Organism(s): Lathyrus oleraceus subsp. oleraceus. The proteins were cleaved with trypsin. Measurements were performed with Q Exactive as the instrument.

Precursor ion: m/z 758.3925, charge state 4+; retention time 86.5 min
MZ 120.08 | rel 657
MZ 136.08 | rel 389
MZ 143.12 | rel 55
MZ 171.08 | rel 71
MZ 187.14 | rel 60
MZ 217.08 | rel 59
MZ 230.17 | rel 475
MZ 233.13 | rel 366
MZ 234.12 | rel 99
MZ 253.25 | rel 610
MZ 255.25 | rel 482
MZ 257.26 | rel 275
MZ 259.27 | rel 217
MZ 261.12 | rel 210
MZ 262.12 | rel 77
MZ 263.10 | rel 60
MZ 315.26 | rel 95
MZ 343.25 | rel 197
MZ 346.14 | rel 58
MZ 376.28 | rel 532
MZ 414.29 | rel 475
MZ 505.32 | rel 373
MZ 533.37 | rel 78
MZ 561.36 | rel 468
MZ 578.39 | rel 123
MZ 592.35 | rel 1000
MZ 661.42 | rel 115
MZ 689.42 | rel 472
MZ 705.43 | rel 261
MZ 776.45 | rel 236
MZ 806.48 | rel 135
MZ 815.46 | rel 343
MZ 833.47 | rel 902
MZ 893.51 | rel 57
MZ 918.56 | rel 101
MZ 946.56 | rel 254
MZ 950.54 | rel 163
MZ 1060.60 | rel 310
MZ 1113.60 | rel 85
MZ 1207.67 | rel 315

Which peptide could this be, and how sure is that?
[+229.1629]-LAFQSGINFFDTSPYYGSTLSEK[+229.1629]
Match confidence: 99%

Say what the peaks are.
- y3, 592.35
- b6, 833.47
- imm. F, 120.08
- y1, 376.28
- cleaved tag, 230.17
- b2, 414.29
- b4, 689.42
- b3, 561.36
- imm. Y, 136.08
- y2, 505.32
- int. PY-CO, 233.13
- b6-H2O, 815.46
- b9, 1207.67
- b8, 1060.60
- y4, 705.43
- b7, 946.56
- b5, 776.45
- int. PY, 261.12
- b1, 343.25
- y7, 950.54
- y5, 806.48
- a4, 661.42
- a7, 918.56
- int. NF-CO, 234.12
- a1, 315.26
- y8, 1113.60
- a3, 533.37
- int. NF, 262.12
- int. FD, 263.10
- int. DT, 217.08
- y6, 893.51

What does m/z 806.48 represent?
Assignment for m/z 806.48: y5, i.e. the last 5 residues (TLSEK), charge 1+.

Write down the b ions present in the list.
b1, b2, b3, b4, b5, b6, b7, b8 and b9.

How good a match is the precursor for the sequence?
The error is -0.6 ppm relative to the theoretical m/z of 758.3930.